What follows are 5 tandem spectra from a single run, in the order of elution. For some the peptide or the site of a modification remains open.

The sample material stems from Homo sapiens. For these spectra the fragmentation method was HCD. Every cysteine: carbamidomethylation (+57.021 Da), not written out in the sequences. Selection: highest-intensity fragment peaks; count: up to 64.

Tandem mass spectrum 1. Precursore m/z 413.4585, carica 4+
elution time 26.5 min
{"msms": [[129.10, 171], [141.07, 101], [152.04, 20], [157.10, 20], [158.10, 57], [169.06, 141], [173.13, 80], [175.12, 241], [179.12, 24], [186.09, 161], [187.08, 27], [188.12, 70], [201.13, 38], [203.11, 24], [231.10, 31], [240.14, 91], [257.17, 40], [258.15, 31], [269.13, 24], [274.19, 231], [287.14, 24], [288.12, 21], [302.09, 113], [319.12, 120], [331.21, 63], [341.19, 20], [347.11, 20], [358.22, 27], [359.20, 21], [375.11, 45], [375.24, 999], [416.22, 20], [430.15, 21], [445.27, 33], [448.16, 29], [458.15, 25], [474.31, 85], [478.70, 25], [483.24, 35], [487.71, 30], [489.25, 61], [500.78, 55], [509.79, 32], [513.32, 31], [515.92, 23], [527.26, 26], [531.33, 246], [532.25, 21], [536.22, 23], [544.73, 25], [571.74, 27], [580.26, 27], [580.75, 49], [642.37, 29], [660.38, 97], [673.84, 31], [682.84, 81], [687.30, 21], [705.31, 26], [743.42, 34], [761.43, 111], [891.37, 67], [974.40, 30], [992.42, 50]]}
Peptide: EMCN[Deamidated]ILKTEGVTVR
Confidence: more likely than not
Runners-up: EMCNILKTEGVTVR as its M+1 isotope, less likely
Fragment ions (best match):
175.12	y(1)
274.19	y(2)
375.24	y(3)
188.12	y(3)^2
474.31	y(4)
531.33	y(5)
660.38	y(6)
761.43	y(7)
445.27	y(8)^2
158.10	y(1)-NH3
257.17	y(2)-NH3
358.22	y(3)-NH3
179.12	y(3)-H2O^2
513.32	y(5)-H2O
642.37	y(6)-H2O
743.42	y(7)-H2O
129.10	int GV-CO
157.10	int GV
169.06	int EG-H2O
173.13	int VT-CO
187.08	int EG
201.13	int VT
203.11	int TE-CO
231.10	int TE
240.14	int GVT-H2O
258.15	int GVT
288.12	int TEG
341.19	int KTE-H2O
359.20	int KTE
416.22	int KTEG

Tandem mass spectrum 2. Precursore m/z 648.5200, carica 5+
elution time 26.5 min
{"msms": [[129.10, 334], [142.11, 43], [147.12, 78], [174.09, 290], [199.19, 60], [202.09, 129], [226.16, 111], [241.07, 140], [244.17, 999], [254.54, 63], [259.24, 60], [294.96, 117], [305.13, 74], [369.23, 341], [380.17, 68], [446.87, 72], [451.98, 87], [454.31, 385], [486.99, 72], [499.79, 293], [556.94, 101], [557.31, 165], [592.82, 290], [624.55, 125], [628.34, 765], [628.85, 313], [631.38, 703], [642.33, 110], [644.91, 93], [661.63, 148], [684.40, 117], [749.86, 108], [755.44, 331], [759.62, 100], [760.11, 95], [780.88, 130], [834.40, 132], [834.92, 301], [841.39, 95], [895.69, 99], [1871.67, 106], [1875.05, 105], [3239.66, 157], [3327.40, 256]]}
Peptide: QRTFQSTQAATASSRNSCAADDKATEPLPK as its M+1 isotope
Confidence: less likely
Runners-up: QRTFQSTQAATASSRN[Deamidated]SCAADDKATEPLPK, less likely; Q[Deamidated]RTFQSTQAATASSRNSCAADDKATEPLPK, less likely; QRTFQ[Deamidated]STQAATASSRNSCAADDKATEPLPK, less likely
Fragment ions (best match):
147.12	y(1)
244.17	y(2)
454.31	y(4)
684.40	y(6)
755.44	y(7)
499.79	y(9)^2
557.31	y(10)^2
592.82	y(11)^2
628.34	y(12)^2
129.10	y(1)-H2O
226.16	y(2)-H2O

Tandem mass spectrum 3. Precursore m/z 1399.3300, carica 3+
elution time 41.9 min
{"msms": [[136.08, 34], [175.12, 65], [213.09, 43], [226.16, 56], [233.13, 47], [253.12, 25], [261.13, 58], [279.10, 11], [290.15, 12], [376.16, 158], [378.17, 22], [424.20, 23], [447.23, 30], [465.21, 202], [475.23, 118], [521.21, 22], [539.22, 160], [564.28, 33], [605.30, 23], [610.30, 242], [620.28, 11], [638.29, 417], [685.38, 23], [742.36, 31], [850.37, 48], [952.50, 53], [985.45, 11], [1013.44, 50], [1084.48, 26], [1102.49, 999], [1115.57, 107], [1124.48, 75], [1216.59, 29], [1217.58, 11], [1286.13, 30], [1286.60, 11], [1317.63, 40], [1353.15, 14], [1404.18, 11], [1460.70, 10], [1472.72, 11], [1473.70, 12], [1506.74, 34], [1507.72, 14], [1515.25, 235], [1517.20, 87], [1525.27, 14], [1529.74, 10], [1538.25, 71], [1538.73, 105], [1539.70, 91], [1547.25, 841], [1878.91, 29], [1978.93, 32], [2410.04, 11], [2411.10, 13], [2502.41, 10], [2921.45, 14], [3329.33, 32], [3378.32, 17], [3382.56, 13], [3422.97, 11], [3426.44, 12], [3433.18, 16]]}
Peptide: KDYFHRGAKWTTAPKPTM[Oxidation]ADELYNQDYPIHSVEDR
Confidence: highly likely
Runners-up: none
PTMs: oxidation on M18; Explained intensity: 35%
Fragment ions:
175.12	y(1)
290.15	y(2)
605.30	y(5)
742.36	y(6)
952.50	y(8)
1115.57	y(9)
1317.63	y(22)^2
1353.15	y(23)^2
1547.25	y(26)^2
1515.25	y(26)-CH4SO^2
1538.25	y(26)-H2O^2
1538.73	y(26)-NH3^2
376.16	int DYP
521.21	int YNQD
136.08	imm Y

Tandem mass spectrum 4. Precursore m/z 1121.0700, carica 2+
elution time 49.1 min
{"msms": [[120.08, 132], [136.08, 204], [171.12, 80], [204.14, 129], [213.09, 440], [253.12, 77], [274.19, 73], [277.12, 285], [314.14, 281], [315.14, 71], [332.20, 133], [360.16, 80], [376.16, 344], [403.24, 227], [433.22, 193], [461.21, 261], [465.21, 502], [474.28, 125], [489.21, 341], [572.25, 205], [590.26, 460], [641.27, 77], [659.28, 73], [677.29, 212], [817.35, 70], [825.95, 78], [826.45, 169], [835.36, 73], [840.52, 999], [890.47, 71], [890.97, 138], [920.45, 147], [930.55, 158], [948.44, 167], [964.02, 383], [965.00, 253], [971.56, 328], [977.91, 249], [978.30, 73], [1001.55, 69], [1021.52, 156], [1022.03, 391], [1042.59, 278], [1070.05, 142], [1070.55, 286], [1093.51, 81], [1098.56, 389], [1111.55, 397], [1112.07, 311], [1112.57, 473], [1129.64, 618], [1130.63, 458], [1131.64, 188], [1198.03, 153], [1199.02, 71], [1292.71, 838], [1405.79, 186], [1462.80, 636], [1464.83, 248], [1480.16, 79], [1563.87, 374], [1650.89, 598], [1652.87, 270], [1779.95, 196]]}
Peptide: TPDFESTGLYSAM[Oxidation]PRDILIV
Confidence: highly likely
Runners-up: none
PTMs: oxidation on M13; Explained intensity: 36%
Fragment ions:
1130.63	y(10)
826.45	y(15)^2
890.97	y(16)^2
1022.03	y(18)^2
1070.55	y(19)^2
314.14	b(3)
461.21	b(4)
590.26	b(5)
677.29	b(6)
835.36	b(8)
948.44	b(9)
572.25	b(5)-H2O
659.28	b(6)-H2O
817.35	b(8)-H2O
1093.51	b(10)-H2O
171.12	a(2)
433.22	a(4)
920.45	a(9)
1112.07	prec-H2O^2
1112.57	prec-NH3^2
360.16	int PDF
465.21	int FEST
489.21	int PDFE
120.08	imm F
136.08	imm Y

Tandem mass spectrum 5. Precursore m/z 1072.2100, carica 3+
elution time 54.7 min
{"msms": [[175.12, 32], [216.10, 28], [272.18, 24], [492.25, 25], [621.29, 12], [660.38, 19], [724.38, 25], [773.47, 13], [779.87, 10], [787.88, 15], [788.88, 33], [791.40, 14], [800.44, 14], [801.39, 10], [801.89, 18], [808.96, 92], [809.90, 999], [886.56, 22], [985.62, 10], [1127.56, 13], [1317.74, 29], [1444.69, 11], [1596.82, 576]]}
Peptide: ADFIRAGRDIFAQRSQVTNYLGIEWMR as its M+1 isotope
Confidence: less likely
Runners-up: ADFIRAGRDIFAQRSQVTN[Deamidated]YLGIEWMR, less likely; ADFIRAGRDIFAQ[Deamidated]RSQVTNYLGIEWMR, less likely; ADFIRAGRDIFAQRSQ[Deamidated]VTNYLGIEWMR, less likely
Fragment ions (best match):
175.12	y(1)
492.25	y(3)
621.29	y(4)
791.40	y(6)
1596.82	y(13)
800.44	b(14)-H2O^2